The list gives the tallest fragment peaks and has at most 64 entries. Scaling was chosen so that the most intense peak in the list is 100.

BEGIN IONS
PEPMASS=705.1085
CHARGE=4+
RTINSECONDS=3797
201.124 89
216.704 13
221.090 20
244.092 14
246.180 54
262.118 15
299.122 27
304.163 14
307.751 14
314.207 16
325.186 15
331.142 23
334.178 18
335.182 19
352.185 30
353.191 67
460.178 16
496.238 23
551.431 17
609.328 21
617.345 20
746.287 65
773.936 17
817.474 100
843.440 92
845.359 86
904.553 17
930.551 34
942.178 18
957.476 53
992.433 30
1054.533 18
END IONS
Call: [Carbamidomethyl]-IC[Carbamidomethyl]HDYVFNSIGIVTALNPHIGYEK (0.30) or IC[Carbamidomethyl]H[Carbamidomethyl]DYVFNSIGIVTALNPHIGYEK (0.05)
The doubt is over which residue is modified.
Precursor neutral mass: 2816.405 Da
Marked peaks, taking the likeliest candidate: y7 843.440 | b6 845.359 | b5 746.287 | y8 957.476 | b7 992.433 | y4 496.238 | b2 331.142 | y5 609.328 | int. IGY 334.178 | int. IVT 314.207 | int. LNP 325.186

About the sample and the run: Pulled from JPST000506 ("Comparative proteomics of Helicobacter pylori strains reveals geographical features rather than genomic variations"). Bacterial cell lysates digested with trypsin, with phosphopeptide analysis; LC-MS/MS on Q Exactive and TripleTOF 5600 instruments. Recorded for this sample: organism: Helicobacter pylori. Digest: trypsin.